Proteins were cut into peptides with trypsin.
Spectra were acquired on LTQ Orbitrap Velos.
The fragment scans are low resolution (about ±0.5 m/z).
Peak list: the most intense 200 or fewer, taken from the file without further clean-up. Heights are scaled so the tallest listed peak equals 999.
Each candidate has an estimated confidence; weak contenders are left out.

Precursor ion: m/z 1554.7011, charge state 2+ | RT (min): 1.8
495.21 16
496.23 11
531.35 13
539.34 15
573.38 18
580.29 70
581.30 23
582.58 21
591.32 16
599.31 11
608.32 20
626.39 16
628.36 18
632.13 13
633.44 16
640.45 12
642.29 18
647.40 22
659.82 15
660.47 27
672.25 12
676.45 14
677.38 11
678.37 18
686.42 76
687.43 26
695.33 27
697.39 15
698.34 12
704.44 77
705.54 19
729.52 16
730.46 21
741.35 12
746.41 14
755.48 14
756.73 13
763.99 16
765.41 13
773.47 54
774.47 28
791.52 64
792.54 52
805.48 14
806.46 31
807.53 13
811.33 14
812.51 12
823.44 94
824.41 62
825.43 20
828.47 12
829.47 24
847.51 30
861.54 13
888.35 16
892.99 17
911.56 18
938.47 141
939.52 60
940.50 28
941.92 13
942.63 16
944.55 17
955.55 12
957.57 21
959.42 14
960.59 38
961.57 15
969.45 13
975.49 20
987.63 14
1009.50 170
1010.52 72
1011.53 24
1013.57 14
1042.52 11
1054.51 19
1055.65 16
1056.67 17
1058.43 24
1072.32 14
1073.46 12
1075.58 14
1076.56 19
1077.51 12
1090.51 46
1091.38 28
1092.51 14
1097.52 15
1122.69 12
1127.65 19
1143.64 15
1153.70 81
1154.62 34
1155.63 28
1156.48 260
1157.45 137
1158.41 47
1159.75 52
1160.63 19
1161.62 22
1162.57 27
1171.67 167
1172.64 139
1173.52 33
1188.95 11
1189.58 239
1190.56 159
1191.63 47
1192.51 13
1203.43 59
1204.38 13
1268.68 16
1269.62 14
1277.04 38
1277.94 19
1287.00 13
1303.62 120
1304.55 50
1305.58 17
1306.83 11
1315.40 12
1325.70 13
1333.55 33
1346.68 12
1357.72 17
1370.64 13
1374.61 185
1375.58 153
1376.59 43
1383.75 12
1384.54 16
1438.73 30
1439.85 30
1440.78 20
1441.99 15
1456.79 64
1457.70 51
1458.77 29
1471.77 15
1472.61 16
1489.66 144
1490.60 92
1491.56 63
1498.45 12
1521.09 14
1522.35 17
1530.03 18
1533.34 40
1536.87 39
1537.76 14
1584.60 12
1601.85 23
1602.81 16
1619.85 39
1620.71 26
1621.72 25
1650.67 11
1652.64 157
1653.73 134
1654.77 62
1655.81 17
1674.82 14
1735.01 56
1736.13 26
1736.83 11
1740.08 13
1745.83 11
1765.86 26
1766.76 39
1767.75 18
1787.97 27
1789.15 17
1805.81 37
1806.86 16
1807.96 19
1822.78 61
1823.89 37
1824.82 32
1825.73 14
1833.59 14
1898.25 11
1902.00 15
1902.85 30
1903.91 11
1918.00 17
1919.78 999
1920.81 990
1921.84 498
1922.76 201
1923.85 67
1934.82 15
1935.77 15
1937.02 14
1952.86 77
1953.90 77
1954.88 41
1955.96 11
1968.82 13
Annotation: 580.29 y4 | 695.33 y5 +D | 823.44 y6 +Q | 938.47 y7 +D | 1009.50 y8 +A | 1156.48 y9 +F | 1303.62 y10 +F | 1374.61 y11 +A | 1489.66 y12 +D | 1652.64 y13 +Y | 1765.86 y14 +L | 1822.78 y15 +G | 1919.78 y16 +P | 960.59 y16^2 | 704.44 b7 | 791.52 b8 +S | 1090.51 b11 +PSD | 1189.58 b12 +V | 1456.79 b15 +PGL | 1619.85 b16 +Y | 1735.01 b17 +D | 1952.86 b19 +AF | 806.46 y6-17 | 1902.85 y16-17 | 686.42 b7-18 | 773.47 b8-18 | 957.57 b10-18 | 1171.67 b12-18 | 1438.73 b15-18 | 1601.85 b16-18 | 1787.97 b18-18 | 1161.62 a12 | 581.30 y4 13C | 687.43 b7-18 13C | 705.54 b7 13C | 774.47 b8-18 13C | 807.53 y6-17 13C | 824.41 y6 13C | 939.52 y7 13C | 1010.52 y8 13C | 1091.38 b11 13C | 1157.45 y9 13C | 1172.64 b12-18 13C | 1190.56 b12 13C | 1304.55 y10 13C | 1375.58 y11 13C | 1457.70 b15 13C | 1490.60 y12 13C | 1602.81 b16-18 13C | 1620.71 b16 13C | 1653.73 y13 13C | 1736.13 b17 13C | 1789.15 b18-18 13C | 1823.89 y15 13C | 1903.91 y16-17 13C | 1920.81 y16 13C | 1953.90 b19 13C
Peptide call: GGDITLFSPSDVPGLYDAFFADQDEFER [secure, 99%]
Mods: none; Formula: C141H198N32O48; Monoisotopic mass: 3107.4036 Da; Matched intensity: 63%; Cleavages seen: 16 of 27; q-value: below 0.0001; Neutral mass: 3107.388 Da